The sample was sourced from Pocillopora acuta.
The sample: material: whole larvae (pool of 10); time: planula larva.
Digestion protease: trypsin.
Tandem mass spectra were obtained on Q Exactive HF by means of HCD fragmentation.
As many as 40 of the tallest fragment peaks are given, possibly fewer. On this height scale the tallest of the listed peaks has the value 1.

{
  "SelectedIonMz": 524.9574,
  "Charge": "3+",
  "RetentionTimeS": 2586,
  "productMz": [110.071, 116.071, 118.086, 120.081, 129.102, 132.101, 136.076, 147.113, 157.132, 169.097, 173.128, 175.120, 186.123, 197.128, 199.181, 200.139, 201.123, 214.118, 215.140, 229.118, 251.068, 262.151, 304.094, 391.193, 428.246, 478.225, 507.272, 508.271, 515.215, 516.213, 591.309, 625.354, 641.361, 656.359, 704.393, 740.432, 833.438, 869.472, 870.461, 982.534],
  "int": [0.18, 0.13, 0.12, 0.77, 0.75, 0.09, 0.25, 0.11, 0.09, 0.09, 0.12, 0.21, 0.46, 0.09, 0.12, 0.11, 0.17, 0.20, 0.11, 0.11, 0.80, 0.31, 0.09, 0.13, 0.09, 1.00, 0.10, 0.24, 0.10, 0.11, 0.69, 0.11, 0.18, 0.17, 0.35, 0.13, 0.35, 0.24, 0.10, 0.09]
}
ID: NVAKDLVELLSESR
Assignment confidence: very high, 99%
Other contenders: none
Mods: none | Chemical formula: C67H117N19O24 | Error: -1.0 ppm | Bond coverage: 9 of 13 | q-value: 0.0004
Peak labels: int. LS-CO at 173.128, y1 at 175.120, a2 at 186.123, int. AK at 200.139, int. LS at 201.123, b2 at 214.118, int. DL at 229.118, y2 at 262.151, y3 at 391.193, y4 at 478.225, y5 at 591.309, b6 at 641.361, b12²⁺ at 656.359, y6 at 704.393, b7 at 740.432, y7 at 833.438, b8 at 869.472